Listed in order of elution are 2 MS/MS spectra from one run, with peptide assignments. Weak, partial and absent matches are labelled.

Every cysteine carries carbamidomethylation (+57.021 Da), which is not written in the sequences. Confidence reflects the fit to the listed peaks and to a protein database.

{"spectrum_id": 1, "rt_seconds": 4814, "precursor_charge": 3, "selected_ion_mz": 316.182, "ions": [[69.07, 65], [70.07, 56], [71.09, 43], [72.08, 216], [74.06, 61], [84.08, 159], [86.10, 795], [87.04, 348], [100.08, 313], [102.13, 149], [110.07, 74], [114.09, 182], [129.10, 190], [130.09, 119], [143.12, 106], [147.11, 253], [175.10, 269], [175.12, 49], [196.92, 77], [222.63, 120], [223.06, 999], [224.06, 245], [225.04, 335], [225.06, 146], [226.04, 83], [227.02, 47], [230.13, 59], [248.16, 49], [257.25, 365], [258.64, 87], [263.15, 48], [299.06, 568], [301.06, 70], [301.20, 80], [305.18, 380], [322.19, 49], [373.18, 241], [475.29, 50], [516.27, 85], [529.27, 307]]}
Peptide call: TRDVGIGTK
Est. probability: 95%
Alternative assignments: none
Molecular formula: C39H71N13O14 | Monoisotopic mass: 945.5243 Da | Intensity explained: 36% | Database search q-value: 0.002 | Stretches of unproven order: T1-D3
Ion assignments:
  72.08 Imm-V
  74.06 y1(2+)
  84.08 Imm-K-NH3
  86.10 Imm-L/I
  129.10 y1-H2O
  130.09 y1-NH3
  147.11 y1
  248.16 y2
  305.18 y3
  373.18 b3
  475.29 y5
  529.27 b5

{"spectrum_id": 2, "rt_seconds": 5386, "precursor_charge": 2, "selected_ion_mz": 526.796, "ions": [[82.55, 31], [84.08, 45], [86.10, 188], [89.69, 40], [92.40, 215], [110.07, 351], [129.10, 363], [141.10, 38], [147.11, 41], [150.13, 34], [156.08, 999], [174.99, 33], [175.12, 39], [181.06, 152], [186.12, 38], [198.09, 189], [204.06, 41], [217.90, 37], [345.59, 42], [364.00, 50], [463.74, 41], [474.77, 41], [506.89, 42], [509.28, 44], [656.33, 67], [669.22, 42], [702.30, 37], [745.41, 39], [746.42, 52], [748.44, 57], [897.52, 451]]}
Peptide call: no reliable match

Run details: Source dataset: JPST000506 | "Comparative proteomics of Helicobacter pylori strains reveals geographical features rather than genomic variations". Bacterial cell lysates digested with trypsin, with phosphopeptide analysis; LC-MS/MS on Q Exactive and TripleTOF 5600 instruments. The sample: organism: Helicobacter pylori. Cleaved with trypsin.